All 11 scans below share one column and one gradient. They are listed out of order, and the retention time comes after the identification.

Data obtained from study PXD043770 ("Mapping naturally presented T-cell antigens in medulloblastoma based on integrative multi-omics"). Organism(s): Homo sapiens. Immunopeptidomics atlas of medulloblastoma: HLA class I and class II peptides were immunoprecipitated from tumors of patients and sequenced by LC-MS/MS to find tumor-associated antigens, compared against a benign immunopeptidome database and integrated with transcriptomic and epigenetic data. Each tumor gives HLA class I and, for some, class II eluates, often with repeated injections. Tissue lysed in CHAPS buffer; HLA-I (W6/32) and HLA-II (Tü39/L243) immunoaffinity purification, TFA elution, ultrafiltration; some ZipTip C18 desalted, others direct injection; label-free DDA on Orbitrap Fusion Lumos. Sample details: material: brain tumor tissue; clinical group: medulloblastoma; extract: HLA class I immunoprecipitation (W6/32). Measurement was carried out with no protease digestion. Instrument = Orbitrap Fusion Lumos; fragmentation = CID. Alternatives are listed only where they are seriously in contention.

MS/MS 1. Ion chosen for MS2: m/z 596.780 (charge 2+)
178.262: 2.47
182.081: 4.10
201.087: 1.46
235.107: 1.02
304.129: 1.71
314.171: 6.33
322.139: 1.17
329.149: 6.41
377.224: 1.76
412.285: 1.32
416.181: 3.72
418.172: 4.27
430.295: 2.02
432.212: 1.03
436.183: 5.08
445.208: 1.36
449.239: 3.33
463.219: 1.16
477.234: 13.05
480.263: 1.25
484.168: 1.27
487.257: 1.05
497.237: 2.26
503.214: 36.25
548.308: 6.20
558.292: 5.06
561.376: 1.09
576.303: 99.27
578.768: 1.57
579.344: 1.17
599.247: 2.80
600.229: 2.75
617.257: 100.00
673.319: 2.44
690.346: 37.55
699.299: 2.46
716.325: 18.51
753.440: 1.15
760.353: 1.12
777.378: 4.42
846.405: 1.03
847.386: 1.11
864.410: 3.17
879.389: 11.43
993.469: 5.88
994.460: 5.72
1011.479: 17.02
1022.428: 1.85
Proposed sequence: AEIYVNSSFY
Est. probability: 99%
Peak assignments: y(1) 182.08; y(2) 329.15; y(3) 416.18; y(4) 503.21; y(5) 617.26; y(6) 716.33; y(7) 879.39; b(2) 201.09; b(3) 314.17; b(4) 477.23; b(5) 576.30; b(6) 690.35; b(7) 777.38; b(8) 864.41; b(9) 1011.48; y(5)-H2O 599.25; y(5)-NH3 600.23; y(6)-NH3 699.30; b(5)-H2O 558.29; b(6)-NH3 673.32; b(7)-NH3 760.35; b(8)-H2O 846.41; b(8)-NH3 847.39; b(9)-H2O 993.47; b(9)-NH3 994.46; a(4) 449.24; a(5) 548.31; internal-SF 235.11; internal-SSF-H2O 304.13; internal-SSF 322.14; internal-NSSF 436.18
Recorded at 67.7 min

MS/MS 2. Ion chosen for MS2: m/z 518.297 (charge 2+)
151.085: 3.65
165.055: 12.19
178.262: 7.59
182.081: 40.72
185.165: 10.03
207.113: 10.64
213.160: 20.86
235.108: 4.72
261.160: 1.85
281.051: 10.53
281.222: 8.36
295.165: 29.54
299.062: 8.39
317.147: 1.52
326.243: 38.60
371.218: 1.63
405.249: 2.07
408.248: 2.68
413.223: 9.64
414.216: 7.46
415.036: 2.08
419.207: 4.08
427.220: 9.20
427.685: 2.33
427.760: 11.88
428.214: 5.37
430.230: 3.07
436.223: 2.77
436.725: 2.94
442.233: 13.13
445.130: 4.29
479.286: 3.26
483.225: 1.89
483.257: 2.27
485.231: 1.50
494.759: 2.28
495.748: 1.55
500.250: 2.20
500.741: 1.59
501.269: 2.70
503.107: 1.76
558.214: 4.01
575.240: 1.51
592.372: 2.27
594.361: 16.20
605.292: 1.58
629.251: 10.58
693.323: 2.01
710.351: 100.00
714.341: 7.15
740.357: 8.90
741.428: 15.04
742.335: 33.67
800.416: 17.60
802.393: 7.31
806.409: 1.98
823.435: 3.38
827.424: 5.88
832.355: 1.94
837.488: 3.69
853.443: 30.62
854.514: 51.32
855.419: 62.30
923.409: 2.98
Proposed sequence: IVLPGNFLY
Est. probability: 99%
Peak assignments: y(1) 182.08; y(2) 295.17; y(3) 442.23; y(6) 710.35; y(7) 823.44; b(2) 213.16; b(3) 326.24; b(6) 594.36; b(7) 741.43; b(8) 854.51; y(6)-NH3 693.32; y(7)-NH3 806.41; b(8)-NH3 837.49; a(2) 185.17; internal-FL 261.16
Recorded at 86.3 min

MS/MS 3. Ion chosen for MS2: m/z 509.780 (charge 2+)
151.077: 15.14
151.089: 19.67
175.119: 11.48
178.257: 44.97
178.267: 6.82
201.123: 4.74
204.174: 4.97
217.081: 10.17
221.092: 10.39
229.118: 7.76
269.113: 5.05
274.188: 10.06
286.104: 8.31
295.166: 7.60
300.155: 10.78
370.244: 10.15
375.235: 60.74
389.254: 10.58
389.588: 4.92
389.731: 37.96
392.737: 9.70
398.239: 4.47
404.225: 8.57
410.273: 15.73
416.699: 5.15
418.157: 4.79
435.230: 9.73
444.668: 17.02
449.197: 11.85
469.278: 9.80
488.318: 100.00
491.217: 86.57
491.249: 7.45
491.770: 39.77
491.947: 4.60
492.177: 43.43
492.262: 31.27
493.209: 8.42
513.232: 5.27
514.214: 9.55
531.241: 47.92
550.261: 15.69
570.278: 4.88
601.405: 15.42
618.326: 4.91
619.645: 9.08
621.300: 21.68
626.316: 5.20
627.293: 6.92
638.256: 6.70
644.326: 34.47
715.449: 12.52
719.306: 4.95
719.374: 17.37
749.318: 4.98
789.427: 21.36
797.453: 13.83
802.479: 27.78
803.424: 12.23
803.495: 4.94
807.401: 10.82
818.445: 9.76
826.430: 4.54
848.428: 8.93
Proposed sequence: DTSNIITVR
Est. probability: 99%
Peak assignments: y(1) 175.12; y(2) 274.19; y(3) 375.24; y(4) 488.32; y(5) 601.41; y(6) 715.45; y(7) 802.48; b(2) 217.08; b(4) 418.16; b(5) 531.24; b(6) 644.33; y(7)-H2O++ 392.74; b(3)-H2O 286.10; b(5)-H2O 513.23; b(5)-NH3 514.21; b(6)-H2O 626.32; b(6)-NH3 627.29; b(8)-H2O 826.43
Recorded at 41.2 min

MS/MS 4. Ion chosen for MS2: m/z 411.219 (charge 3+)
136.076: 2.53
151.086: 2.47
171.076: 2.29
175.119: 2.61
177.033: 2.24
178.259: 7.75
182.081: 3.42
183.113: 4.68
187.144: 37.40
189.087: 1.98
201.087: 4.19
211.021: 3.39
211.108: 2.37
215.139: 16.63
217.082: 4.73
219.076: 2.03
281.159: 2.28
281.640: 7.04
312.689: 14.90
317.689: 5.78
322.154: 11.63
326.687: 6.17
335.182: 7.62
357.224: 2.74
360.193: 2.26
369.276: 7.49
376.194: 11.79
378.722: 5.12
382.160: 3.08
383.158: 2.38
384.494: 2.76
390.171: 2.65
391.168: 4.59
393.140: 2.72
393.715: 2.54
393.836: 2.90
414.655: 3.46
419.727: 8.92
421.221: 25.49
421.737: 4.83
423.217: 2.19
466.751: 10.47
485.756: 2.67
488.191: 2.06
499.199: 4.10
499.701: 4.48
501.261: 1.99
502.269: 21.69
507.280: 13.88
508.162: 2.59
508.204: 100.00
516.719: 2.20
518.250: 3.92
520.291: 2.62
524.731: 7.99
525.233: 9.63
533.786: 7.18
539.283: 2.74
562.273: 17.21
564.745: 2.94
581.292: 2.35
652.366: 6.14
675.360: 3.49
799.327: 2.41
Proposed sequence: EVAEKIWSNR
Est. probability: 99%
Peak assignments: y(1) 175.12; y(3) 376.19; y(4) 562.27; y(4)++ 281.64; y(5) 675.36; y(7)++ 466.75; y(8)++ 502.27; y(8)+++ 335.18; y(6)-NH3++ 393.72; b(2)-H2O 211.11; b(5)-H2O 539.28; b(6)-H2O 652.37; b(6)-H2O++ 326.69; b(7)-H2O++ 419.73
Recorded at 35.5 min

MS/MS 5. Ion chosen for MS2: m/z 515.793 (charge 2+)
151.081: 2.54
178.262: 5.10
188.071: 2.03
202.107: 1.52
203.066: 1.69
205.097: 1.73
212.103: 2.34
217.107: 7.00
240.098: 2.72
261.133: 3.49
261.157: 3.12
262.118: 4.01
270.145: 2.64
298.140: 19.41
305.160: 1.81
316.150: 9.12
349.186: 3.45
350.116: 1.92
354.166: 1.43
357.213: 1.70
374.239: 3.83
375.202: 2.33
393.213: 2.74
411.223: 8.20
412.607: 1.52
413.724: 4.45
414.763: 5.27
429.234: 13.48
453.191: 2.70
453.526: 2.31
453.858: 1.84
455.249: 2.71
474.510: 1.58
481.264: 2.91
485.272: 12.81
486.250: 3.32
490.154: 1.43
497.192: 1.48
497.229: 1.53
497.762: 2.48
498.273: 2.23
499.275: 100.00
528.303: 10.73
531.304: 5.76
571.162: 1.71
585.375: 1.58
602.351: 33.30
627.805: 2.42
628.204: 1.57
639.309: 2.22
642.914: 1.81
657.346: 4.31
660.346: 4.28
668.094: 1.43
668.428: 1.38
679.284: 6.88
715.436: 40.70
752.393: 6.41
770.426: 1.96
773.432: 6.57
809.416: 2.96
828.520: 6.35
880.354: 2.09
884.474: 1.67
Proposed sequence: DSILVEINK
Est. probability: 99%
Peak assignments: y(2) 261.16; y(3) 374.24; y(5) 602.35; y(6) 715.44; y(7) 828.52; y(7)++ 414.76; b(2) 203.07; b(3) 316.15; b(4) 429.23; b(5) 528.30; b(6) 657.35; b(7) 770.43; b(8) 884.47; y(3)-NH3 357.21; y(4)-H2O 485.27; b(3)-H2O 298.14; b(4)-H2O 411.22
Recorded at 52.4 min

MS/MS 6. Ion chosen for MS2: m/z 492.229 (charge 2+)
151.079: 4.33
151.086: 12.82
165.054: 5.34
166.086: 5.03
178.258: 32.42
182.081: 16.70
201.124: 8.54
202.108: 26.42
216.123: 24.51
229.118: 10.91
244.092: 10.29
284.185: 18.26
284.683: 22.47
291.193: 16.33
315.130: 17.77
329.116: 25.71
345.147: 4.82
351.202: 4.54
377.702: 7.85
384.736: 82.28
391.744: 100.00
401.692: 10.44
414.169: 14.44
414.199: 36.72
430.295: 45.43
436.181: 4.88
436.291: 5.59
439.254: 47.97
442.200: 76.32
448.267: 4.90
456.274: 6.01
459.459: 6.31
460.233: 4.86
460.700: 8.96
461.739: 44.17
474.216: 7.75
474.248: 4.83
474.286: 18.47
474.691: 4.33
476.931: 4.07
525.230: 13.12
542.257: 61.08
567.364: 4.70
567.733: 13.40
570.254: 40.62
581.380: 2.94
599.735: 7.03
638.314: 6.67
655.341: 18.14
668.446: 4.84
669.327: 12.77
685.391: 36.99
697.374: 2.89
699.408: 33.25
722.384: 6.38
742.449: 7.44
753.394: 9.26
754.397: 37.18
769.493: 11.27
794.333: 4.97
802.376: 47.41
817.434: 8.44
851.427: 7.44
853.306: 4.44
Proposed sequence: NEAVGALM[Oxidation]Y
Est. probability: 99%
Peak assignments: y(1) 182.08; y(2) 329.12; y(3) 442.20; y(5) 570.25; y(6) 669.33; b(2) 244.09; b(3) 315.13; b(4) 414.20; b(6) 542.26; b(7) 655.34; b(8) 802.38; b(6)-NH3 525.23; b(7)-NH3 638.31
Recorded at 52.3 min

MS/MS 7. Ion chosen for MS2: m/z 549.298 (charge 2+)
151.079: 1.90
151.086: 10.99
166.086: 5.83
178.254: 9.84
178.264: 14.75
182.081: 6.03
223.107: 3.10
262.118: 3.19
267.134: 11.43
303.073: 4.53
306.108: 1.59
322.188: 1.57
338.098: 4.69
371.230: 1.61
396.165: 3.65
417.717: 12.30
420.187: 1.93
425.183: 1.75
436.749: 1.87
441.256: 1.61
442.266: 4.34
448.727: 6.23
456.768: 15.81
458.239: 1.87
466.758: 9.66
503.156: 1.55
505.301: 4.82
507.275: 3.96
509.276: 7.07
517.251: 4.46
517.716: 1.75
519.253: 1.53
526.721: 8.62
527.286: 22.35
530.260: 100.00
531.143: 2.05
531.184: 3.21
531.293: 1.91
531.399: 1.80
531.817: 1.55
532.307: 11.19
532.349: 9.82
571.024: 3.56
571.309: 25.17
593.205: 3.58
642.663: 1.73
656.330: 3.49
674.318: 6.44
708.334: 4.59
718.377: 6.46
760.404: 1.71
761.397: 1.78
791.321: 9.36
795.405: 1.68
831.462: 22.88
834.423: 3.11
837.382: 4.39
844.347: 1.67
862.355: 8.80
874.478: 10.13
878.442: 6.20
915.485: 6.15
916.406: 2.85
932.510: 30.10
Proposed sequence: KELAEFLTF
Est. probability: 99%
Peak assignments: y(1) 166.09; y(2) 267.13; y(4) 527.29; y(5) 656.33; b(3) 371.23; b(4) 442.27; b(5) 571.31; b(6) 718.38; b(7) 831.46; b(8) 932.51; b(8)++ 466.76; y(4)-H2O 509.28; b(8)-NH3 915.49
Recorded at 73.4 min

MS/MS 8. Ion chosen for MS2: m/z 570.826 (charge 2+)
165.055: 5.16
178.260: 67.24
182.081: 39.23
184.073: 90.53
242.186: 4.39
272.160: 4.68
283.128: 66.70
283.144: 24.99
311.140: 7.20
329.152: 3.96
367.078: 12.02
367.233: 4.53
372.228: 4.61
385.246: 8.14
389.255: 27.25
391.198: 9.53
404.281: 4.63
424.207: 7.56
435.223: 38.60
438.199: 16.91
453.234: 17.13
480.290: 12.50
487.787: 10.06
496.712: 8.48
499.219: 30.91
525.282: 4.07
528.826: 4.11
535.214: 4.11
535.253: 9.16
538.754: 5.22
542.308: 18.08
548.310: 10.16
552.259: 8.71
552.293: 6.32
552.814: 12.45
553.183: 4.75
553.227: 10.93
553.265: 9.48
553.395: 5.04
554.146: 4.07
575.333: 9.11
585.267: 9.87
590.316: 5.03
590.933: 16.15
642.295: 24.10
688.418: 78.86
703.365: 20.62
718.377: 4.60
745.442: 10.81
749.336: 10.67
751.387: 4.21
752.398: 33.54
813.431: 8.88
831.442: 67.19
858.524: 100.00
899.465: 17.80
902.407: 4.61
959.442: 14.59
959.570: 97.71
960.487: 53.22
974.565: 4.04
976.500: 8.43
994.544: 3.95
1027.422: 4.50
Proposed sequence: KLFWLGLTY
Est. probability: 99%
Peak assignments: y(1) 182.08; y(2) 283.13; y(4) 453.23; y(6) 752.40; y(7) 899.47; b(2) 242.19; b(3) 389.26; b(4) 575.33; b(5) 688.42; b(6) 745.44; b(7) 858.52; b(8) 959.57; b(8)++ 480.29; y(4)-H2O 435.22; y(5)-H2O 548.31; y(8)-H2O 994.54; b(3)-NH3 372.23; internal-GLT 272.16; internal-LGLT 385.25
Recorded at 83.1 min

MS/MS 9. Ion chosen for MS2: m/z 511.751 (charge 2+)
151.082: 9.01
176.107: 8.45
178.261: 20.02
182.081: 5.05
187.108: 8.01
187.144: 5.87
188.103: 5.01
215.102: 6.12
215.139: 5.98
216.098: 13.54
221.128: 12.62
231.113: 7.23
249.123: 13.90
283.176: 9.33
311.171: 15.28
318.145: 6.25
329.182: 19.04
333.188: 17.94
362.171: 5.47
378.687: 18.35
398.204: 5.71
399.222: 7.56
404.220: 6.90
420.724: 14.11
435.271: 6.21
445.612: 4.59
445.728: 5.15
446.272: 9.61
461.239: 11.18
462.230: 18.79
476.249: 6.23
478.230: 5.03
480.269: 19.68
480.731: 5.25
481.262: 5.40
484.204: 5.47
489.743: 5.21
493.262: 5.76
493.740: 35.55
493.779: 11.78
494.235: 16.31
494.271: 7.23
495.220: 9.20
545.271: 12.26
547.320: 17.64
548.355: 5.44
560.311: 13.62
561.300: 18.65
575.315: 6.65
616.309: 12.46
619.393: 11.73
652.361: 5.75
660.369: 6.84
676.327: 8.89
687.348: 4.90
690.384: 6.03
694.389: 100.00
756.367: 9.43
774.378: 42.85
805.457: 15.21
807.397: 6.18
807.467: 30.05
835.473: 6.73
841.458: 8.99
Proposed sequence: FTSAAFHEL
Est. probability: 99%
Peak assignments: y(3) 398.20; y(4) 545.27; y(5) 616.31; y(6) 687.35; y(7) 774.38; b(2) 249.12; b(5) 478.23; y(7)-H2O 756.37; y(7)-H2O++ 378.69; b(2)-H2O 231.11; b(3)-H2O 318.15; a(2) 221.13
Likely co-fragmented peptide: NTIFTLGTR (2+), giving b(2) 216.10; b(3) 329.18; y(3) 333.19; y(4) 446.27; b(4) 476.25; y(5) 547.32; b(6) 690.38; y(6) 694.39; y(7) 807.47
Recorded at 50.9 min

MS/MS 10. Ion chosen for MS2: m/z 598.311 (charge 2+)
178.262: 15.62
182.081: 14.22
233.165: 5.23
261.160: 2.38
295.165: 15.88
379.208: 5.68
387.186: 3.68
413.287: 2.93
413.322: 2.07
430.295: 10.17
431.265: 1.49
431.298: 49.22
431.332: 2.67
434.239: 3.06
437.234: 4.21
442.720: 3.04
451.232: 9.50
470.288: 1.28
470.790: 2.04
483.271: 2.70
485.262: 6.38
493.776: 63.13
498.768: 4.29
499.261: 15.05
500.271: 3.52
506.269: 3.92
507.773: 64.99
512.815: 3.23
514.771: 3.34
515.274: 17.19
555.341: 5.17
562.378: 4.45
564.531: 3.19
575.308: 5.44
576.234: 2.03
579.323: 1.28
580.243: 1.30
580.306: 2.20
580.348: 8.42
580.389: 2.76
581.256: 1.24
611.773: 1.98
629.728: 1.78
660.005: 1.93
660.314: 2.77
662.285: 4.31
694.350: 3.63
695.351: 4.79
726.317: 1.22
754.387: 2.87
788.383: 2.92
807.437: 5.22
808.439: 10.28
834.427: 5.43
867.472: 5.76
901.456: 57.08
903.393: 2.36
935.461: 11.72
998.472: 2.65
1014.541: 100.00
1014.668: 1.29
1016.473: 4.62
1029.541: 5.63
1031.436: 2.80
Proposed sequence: FLFDHQLIY
Est. probability: 99%
Peak assignments: y(1) 182.08; y(2) 295.17; y(7) 935.46; b(2) 261.16; b(5) 660.31; b(7) 901.46; b(7)++ 451.23; b(8) 1014.54; b(8)++ 507.77; b(7)-NH3++ 442.72; b(8)-H2O++ 498.77; b(8)-NH3++ 499.26; a(2) 233.17; internal-HQL 379.21
Recorded at 76.6 min

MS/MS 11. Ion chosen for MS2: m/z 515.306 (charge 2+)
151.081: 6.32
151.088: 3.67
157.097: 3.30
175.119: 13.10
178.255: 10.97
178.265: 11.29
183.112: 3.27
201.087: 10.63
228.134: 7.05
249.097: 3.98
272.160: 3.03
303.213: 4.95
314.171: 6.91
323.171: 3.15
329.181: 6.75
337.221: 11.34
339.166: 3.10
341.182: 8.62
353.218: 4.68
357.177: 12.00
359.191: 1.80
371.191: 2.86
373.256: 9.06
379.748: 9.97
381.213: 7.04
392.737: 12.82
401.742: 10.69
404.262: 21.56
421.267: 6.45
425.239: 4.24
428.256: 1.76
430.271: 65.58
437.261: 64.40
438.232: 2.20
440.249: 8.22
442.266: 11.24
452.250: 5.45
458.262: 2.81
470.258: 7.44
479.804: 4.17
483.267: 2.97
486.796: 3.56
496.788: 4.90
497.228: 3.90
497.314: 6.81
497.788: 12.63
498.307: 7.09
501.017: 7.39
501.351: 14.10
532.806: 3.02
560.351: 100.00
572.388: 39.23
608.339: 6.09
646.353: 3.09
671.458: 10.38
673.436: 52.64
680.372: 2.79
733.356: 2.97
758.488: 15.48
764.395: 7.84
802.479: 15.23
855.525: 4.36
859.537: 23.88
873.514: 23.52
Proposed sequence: GVAELGVTKR
Est. probability: 99%
Peak assignments: y(1) 175.12; y(2) 303.21; y(3) 404.26; y(5) 560.35; y(6) 673.44; y(6)++ 337.22; y(7) 802.48; y(7)++ 401.74; y(8) 873.51; y(8)++ 437.26; y(9)++ 486.80; b(2) 157.10; b(3) 228.13; b(4) 357.18; b(5) 470.26; y(7)-H2O++ 392.74; b(4)-H2O 339.17; b(5)-H2O 452.25; b(7)-H2O 608.34; a(4) 329.18; a(5) 442.27; internal-AE 201.09; internal-AEL 314.17; internal-AELG 371.19
Likely co-fragmented peptide: AVTSVAKVVR (2+), giving b(3) 272.16; b(4) 359.19; y(3) 373.26; b(5) 458.26; y(4) 501.35; y(5) 572.39; y(6) 671.46; y(7) 758.49; b(9) 855.53; y(8) 859.54
Recorded at 27.0 min